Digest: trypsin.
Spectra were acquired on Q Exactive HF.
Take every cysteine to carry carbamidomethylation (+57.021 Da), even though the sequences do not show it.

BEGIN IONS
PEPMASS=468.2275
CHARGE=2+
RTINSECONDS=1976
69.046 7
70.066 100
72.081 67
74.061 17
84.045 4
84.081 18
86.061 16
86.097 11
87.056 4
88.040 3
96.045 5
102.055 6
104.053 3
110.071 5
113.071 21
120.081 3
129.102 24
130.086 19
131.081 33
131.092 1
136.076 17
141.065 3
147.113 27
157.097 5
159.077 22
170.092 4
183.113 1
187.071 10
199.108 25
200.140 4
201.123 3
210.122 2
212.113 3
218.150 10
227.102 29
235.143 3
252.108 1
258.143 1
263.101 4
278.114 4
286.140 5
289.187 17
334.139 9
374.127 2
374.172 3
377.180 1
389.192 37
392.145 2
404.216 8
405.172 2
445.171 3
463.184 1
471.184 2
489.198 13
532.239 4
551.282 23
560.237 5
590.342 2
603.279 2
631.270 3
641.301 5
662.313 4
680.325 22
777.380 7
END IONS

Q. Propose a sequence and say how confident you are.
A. GTPEFDAAK, probability 99%

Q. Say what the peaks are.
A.
70.066,Imm-P
389.192,y_7^2
131.081,a_2
227.102,int(PE)
147.113,y_1
199.108,int(TP)
129.102,y_1-H2O
551.282,y_5
159.077,b_2
680.325,y_6
130.086,y_1-NH3
84.081,Imm-K-NH3
74.061,Imm-T
289.187,y_3
489.198,int(PEFD)
218.150,y_2
187.071,int(DA)
334.139,int(FDA)
404.216,y_4
777.380,y_7
102.055,Imm-E
560.237,int(PEFDA)
662.313,y_6-H2O
532.239,b_5
84.045,Imm-E-H2O
200.140,y_2-H2O
263.101,int(FD)
374.172,int(PEF)
88.040,Imm-D
631.270,int(PEFDAA)
120.081,Imm-F
201.123,y_2-NH3
141.065,b_2-H2O
392.145,int(EFD)
463.184,int(EFDA)